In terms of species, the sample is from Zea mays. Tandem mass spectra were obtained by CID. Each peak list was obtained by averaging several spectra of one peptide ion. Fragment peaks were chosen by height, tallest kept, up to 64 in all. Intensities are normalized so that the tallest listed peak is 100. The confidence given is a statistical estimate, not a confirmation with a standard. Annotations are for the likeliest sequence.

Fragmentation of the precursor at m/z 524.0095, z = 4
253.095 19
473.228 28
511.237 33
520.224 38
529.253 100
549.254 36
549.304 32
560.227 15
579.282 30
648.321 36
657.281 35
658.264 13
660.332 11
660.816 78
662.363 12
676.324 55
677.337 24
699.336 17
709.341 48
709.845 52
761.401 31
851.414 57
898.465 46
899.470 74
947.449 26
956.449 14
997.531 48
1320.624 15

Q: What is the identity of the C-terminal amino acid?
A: K = lysine.

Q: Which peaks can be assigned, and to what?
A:
| m/z | ion |
|---|---|
| 549.254 | y4 |
| 648.321 | y5 |
| 761.401 | y6 |
| 898.465 | y7 |
| 997.531 | y8 |
| 579.282 | y9(2+) |
| 1320.624 | y10 |
| 660.816 | y10(2+) |
| 709.341 | y11(2+) |
| 473.228 | y11(3+) |
| 529.253 | b5 |
| 676.324 | b6 |
| 511.237 | b5-H2O |
| 560.227 | int(YC(cam)VH) |
| 677.337 | b6 isotope |
| 709.845 | y11(2+) isotope |

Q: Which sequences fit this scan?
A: KGVDEFPYC(cam)VHLVSWEK
Certainty: 99%
Alternatives: none found

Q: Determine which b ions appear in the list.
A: b5 and b6.

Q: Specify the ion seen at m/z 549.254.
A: m/z 549.254 represents y4, namely the last 4 residues (SWEK), charge 1+.

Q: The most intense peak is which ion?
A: The ion b5 gives the peak at m/z 529.253; it corresponds to the first 5 residues (KGVDE), charge 1+.